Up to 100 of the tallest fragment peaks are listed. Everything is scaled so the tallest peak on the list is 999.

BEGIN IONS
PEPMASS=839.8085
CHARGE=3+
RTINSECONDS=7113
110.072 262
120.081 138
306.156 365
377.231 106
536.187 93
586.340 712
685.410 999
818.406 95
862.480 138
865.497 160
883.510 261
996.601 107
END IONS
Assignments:
862.480 → y8
586.340 → b3
685.410 → b4
883.510 → b6
996.601 → b7
865.497 → b6-H2O
306.156 → internal-PAH
110.072 → imm(H)
120.081 → imm(F)
Putative peptide: [+229.1629]-QIDVPTLTGAFGILPAHVPTLQ
How sure: 60%
Next best: none

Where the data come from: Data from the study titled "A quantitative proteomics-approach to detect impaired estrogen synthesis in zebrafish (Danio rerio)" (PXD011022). Sampled organism(s): Danio rerio. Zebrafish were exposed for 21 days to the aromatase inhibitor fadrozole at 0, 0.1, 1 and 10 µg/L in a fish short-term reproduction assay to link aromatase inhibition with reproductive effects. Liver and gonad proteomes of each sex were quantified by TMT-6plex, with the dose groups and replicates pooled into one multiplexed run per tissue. For digestion, trypsin was used. Mass spectrometer: Q Exactive.